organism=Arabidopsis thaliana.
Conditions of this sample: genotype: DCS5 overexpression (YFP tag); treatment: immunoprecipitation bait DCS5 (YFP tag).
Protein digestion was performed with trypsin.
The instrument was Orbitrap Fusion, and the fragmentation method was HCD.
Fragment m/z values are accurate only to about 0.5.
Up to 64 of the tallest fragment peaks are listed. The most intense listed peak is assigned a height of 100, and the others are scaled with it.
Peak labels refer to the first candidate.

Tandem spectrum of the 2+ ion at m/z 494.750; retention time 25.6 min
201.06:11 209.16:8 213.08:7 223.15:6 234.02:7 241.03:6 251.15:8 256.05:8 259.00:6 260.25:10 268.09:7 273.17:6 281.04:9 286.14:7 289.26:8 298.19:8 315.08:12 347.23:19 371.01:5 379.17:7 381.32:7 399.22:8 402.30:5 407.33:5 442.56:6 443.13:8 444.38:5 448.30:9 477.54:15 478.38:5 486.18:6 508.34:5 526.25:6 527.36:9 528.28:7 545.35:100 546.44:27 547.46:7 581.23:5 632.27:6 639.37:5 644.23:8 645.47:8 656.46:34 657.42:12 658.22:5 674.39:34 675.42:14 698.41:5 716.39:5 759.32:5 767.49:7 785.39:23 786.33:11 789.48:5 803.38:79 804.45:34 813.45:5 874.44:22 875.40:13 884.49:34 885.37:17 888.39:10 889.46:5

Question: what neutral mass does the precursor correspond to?
(m/z − 1.00728) × 2 = 987.485 Da.

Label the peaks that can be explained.
y5 = 545.35, y7 = 803.38, y7 M+1 = 804.45, y6 = 674.39, y5 M+1 = 546.44, y7-H2O = 785.39, y8 = 874.44, y3 = 347.23, y6 M+1 = 675.42, y8 M+1 = 875.40, b3 = 315.08, y7-H2O M+1 = 786.33, y2 = 260.25, y4 = 448.30, y5-H2O = 527.36, b3-NH3 = 298.19, y5++ = 273.17

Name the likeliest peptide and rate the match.
NAEEPTSLK - 0.99